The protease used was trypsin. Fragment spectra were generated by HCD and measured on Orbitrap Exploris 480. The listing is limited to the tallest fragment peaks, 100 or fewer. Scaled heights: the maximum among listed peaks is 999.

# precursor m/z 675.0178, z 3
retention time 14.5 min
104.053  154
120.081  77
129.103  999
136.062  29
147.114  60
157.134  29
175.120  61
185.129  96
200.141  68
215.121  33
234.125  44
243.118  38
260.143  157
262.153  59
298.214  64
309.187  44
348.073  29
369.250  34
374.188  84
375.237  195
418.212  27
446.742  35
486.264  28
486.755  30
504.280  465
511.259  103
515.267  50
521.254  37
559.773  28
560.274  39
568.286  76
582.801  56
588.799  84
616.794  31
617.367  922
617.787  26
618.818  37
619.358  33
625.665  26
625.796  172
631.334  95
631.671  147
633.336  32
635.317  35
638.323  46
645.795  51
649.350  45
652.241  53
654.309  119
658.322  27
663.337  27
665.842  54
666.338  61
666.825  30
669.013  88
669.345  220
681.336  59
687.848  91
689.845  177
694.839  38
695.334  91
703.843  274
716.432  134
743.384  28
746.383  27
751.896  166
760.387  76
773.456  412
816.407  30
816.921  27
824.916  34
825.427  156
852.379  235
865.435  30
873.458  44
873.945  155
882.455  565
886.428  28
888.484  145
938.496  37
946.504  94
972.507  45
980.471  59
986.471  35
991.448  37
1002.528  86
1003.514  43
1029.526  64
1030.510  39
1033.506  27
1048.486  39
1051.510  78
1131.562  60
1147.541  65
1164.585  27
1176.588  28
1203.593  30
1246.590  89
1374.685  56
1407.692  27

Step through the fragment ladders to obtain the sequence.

Neutral precursor mass: 2022.032 Da, from m/z 675.0178 at charge 3+.

Take water plus a proton (19.018) as the start and read the y series from the C-terminus:
y1 175.120: +156.102 = R
y2 262.153: +87.033 = S
y3 375.237: +113.084 = L/I
y4 504.280: +129.043 = E
y5 617.367: +113.087 = L/I
y6 716.432: +99.065 = V
y7 773.456: +57.024 = G
y8 888.484: +115.028 = D
y9 1002.528: +114.044 = N
y10 1131.562: +129.034 = E
y11 1246.590: +115.028 = D
y12 1374.685: +128.095 = K
From the last y ion up to MH+: 648.35 = an unresolved gap

b series, read from the N-terminus, starting from a proton (1.007):
b2 260.143: +259.136 = a gap that may be K + M (this step gives no order)
b3 374.188: +114.045 = N
b4 521.254: +147.066 = F
b5 649.350: +128.096 = K

Combined: [259.136]NFKKDENDGVLELSR. These steps give only the mass of each gap. Read L as L or I.

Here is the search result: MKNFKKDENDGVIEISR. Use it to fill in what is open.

259.136 Da is MK, whose residues add up to 259.135.
The whole peptide comes to 2022.020 Da, against 2022.032 measured.

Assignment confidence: 99%
Annotated peaks:
- 175.120: y1
- 262.153: y2
- 375.237: y3
- 504.280: y4
- 617.367: y5
- 309.187: y5++
- 716.432: y6
- 773.456: y7
- 888.484: y8
- 1002.528: y9
- 1131.562: y10
- 1246.590: y11
- 1374.685: y12
- 687.848: y12++
- 751.896: y13++
- 825.427: y14++
- 882.455: y15++
- 946.504: y16++
- 260.143: b2
- 374.188: b3
- 521.254: b4
- 649.350: b5
- 446.742: b7++
- 511.259: b8++
- 568.286: b9++
- 625.796: b10++
- 654.309: b11++
- 703.843: b12++
- 760.387: b13++
- 824.916: b14++
- 486.264: y4-H2O
- 743.384: y13-NH3++
- 816.921: y14-NH3++
- 873.458: y15-H2O++
- 873.945: y15-NH3++
- 243.118: b2-NH3
- 631.334: b5-H2O
- 1003.514: b8-H2O
- 559.773: b9-NH3++
- 616.794: b10-H2O++
- 645.795: b11-NH3++
- 694.839: b12-H2O++
- 695.334: b12-NH3++
- 816.407: b14-NH3++
- 669.013: parent-H2O+++
- 669.345: parent-NH3+++
- 104.053: Imm-M
- 120.081: Imm-F
Probably co-isolated: IAIAKPEDYSNK (2+, m/z 674.86): y1 147.114, b2 185.129, b3 298.214, b4 369.250, y7 852.379, y8 980.471, y9 1051.510